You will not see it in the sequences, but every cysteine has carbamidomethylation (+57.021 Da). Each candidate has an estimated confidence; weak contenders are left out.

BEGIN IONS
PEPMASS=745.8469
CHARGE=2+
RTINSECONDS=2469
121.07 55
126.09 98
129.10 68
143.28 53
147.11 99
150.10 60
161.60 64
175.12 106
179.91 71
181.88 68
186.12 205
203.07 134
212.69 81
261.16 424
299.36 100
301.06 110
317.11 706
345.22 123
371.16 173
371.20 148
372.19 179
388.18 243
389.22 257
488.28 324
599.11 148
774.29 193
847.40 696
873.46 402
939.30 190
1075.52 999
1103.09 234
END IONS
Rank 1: SDNVDINNMVQNK (confidence 99%)
Elemental formula: C59H99N19O24S
Theoretical neutral mass: 1489.6831 Da
Mass error: -2.6 ppm
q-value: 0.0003
From protein: F-box domain-containing protein (PF3D7_0619700, C6KT37)
Location: 220-232
Protein's organism: Plasmodium falciparum
Residues whose order the peaks leave open: S1-D2, D5-I6, N7-M9
Fragment assignments: 1075.52 y(9) | 317.11 b(3) | 847.40 y(7) | 261.16 y(2) | 488.28 y(4) | 389.22 y(3) | 372.19 y(3)-NH3 | 371.20 y(3)-H2O | 203.07 b(2) | 147.11 y(1) | 129.10 y(1)-H2O

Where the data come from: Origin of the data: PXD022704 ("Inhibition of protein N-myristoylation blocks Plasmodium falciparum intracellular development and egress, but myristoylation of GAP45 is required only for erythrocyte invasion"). Sample source (organism): Plasmodium falciparum 3D7. The sample: strain: 3D7; material: schizont-stage parasites (saponin-lysed infected erythrocytes); treatment: vehicle (DMSO); time: 11 hours labelling, 34 to 45 hours post-invasion; medium: RPMI 1640 with Albumax II; extract: YnMyr-labelled proteins, neutravidin enriched. The enzyme used for digestion was trypsin. Acquired on Q Exactive.